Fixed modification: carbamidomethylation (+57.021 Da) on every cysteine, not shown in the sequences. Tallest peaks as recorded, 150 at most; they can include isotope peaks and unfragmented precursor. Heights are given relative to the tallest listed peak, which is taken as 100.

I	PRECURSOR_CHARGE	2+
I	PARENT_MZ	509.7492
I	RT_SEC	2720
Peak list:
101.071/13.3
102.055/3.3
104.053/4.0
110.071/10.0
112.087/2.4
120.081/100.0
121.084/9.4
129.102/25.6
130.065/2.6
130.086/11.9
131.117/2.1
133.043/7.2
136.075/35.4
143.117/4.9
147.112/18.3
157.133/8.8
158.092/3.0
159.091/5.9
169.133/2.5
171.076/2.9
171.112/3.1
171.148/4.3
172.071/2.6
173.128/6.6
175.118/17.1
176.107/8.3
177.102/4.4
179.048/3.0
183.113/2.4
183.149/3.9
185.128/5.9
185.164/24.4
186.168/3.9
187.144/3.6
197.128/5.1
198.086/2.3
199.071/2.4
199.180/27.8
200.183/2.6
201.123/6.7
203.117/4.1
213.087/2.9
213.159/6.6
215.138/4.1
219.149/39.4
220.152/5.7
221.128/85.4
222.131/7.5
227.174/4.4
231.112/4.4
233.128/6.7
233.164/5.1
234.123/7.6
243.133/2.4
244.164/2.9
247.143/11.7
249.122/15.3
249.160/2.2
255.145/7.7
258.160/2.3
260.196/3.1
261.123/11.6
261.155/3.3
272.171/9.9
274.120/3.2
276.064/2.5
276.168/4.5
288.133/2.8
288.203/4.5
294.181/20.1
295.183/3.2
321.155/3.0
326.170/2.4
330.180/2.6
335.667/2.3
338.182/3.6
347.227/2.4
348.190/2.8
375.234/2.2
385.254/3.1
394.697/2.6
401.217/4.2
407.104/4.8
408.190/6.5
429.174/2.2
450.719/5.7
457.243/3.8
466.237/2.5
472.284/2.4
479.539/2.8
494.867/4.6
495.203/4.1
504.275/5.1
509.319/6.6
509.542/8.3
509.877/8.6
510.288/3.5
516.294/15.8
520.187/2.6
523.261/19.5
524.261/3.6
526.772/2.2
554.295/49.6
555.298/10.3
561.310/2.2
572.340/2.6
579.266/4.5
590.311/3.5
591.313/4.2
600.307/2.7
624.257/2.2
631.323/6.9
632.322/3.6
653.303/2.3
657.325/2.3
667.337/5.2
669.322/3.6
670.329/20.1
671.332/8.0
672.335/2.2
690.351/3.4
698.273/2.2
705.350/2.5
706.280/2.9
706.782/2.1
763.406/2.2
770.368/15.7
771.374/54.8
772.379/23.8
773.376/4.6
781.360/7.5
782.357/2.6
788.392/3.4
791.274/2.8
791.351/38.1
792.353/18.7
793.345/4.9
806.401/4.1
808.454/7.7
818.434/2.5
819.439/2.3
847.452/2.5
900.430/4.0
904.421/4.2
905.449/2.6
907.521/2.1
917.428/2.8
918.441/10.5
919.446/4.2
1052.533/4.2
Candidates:
1. TFTDPYFK	99%
Modified residues: none | Molecular formula: C50H67N9O14 | Calculated monoisotopic mass: 1017.4807 Da | Explained intensity: 35% | Measured neutral mass: 1017.484 Da
Annotated peaks: Imm-F at 120.081, a2 at 221.128, y4 at 554.295, Imm-Y at 136.075, y1-H2O at 129.102, y2 at 294.181, y1 at 147.112, y6 at 770.368, b2 at 249.122, y1-NH3 at 130.086, y4 M+1 at 555.298, Imm-F M+1 at 121.084, a2 M+1 at 222.131, internal-PYF at 408.190, y2-H2O at 276.168, b2-H2O at 231.112, y3 at 457.243, y5 at 669.322, y2 M+1 at 295.183
Probably mixed in: IICDMLPR (2+, m/z 509.27): y1 at 175.118, b2 at 227.174, y2 at 272.171, y3 at 385.254, y4 at 516.294, y5 at 631.323, y6 at 791.351

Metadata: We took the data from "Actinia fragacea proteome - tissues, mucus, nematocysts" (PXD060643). The origin of the sample is Actinia fragacea. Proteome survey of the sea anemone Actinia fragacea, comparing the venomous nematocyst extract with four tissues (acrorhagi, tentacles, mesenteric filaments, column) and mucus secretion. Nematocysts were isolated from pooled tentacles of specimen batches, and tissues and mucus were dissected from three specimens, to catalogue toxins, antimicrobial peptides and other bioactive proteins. Sample conditions: material: nematocysts; extract: SDT buffer protein extract, trypsin digest. Cleavage enzyme: trypsin. Spectra were acquired on Q Exactive HF.